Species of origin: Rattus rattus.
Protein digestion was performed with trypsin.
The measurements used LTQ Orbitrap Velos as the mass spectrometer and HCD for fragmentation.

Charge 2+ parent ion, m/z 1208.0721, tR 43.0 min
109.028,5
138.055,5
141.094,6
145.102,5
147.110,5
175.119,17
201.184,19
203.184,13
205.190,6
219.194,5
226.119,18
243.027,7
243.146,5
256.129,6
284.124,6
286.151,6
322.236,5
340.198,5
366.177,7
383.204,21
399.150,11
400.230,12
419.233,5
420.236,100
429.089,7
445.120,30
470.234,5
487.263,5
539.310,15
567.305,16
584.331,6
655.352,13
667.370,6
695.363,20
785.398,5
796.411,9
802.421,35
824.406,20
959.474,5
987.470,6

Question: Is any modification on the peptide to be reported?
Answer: Yes. Present: an iTRAQ 8-plex tag on the N-terminus.

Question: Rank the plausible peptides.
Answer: [+304.2054]-DFQEYVEPGEDFPASPQR (prob. 99%)

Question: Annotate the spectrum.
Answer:
175.119 → y1+
226.119 → int PQ
256.129 → int PAS
284.124 → int EPG
286.151 → y2-NH3+
383.204 → y3-NH3+
399.150 → int PGED
400.230 → y3+
420.236 → b1+
470.234 → y4-NH3+
487.263 → y4+
539.310 → a2+
567.305 → b2+
655.352 → y6+
667.370 → a3+
695.363 → b3+
785.398 → y7-NH3+
796.411 → a4+
802.421 → y7+
824.406 → b4+
959.474 → a5+
987.470 → b5+

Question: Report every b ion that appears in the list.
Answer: b1, b2, b3, b4 and b5.

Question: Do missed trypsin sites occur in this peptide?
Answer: Missed sites: 0.